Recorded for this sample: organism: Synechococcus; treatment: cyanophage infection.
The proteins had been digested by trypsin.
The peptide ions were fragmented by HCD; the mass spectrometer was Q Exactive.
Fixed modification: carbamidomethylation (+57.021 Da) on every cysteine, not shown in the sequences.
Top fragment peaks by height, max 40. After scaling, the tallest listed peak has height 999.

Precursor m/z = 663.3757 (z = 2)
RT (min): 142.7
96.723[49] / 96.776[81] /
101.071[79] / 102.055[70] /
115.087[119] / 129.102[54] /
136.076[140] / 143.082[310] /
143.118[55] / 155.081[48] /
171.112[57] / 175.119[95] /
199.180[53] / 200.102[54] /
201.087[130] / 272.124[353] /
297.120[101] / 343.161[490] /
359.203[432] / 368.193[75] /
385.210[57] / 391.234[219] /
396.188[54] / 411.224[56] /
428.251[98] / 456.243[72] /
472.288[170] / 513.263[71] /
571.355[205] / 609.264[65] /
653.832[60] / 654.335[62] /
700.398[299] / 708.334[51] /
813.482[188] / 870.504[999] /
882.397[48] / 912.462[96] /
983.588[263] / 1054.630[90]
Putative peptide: AAAELGIEVIPSR
Match probability: 85%
Could also be: AAEALGIEVIPSR (15%)
Mods: none; Calculated mass: 1324.7351 Da; Intensity explained: 75%; Backbone bonds with an ion: 9 of 12; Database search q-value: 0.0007; Order not shown by the fragments: A3-E4, P11-S12
Peak assignments, assuming the first: 102.055 -> immonium E, 115.087 -> a2, 143.082 -> b2, 143.118 -> int(LG-CO), 171.112 -> int(LG), 175.119 -> y1, 201.087 -> int(AE), 272.124 -> int(AAE), 343.161 -> b4, 359.203 -> y3, 385.210 -> int(AAEL), 428.251 -> a5, 456.243 -> b5, 472.288 -> y4, 513.263 -> b6, 571.355 -> y5, 700.398 -> y6, 813.482 -> y7, 870.504 -> y8, 983.588 -> y9